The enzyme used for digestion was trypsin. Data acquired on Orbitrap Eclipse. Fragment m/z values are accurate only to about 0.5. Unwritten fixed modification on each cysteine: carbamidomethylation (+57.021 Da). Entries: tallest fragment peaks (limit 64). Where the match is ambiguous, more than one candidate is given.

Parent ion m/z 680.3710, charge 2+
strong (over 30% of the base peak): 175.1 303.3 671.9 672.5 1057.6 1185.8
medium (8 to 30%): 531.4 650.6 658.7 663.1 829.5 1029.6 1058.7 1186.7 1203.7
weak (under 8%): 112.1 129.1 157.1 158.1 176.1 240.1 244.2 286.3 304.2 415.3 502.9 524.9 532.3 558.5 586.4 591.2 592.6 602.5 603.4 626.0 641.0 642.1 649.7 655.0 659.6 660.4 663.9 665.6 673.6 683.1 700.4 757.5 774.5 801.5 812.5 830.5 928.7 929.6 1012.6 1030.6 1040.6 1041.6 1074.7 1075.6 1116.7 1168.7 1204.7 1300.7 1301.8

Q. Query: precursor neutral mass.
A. (m/z − 1.00728) × 2 = 1358.727 Da.

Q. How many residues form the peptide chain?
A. Its length is 11 residues.

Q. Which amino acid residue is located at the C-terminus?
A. Arginine, symbol R.

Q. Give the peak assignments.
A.
y1 +R	175.1
y2 +K	303.3
y4 +VE	531.4
y6 +NE	774.5
y9 +TQL	1116.7
y10 +S	1203.7
y10^2+	602.5
b2 +RS	244.2
b5 +TQL	586.4
b6 +N	700.4
b7 +E	829.5
b8 +V	928.7
b9 +E	1057.6
b10 +K	1185.8
y1-H2O	157.1
y2-NH3	286.3
y6-NH3	757.5
b7-NH3	812.5
b9-NH3	1040.6
b10-NH3	1168.7
a1	129.1
a9	1029.6
p-H2O^2+	671.9
y4 iso1	532.3
b7 iso1	830.5
b8 iso1	929.6
b9-NH3 iso1	1041.6
b9 iso1	1058.7
b10 iso1	1186.7
y10 iso1	1204.7

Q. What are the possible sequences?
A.
1) RSTQLNEVEKR [secure]

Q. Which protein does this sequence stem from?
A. Transmembrane protein (TGME49_311230, A0A125YPQ0), residues 3538 to 3548.

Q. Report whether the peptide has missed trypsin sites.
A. 2, after R1 and K10.

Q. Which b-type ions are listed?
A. b2, b5, b6, b7, b8, b9 and b10.

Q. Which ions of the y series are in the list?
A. y1, y2, y4, y6, y9 and y10.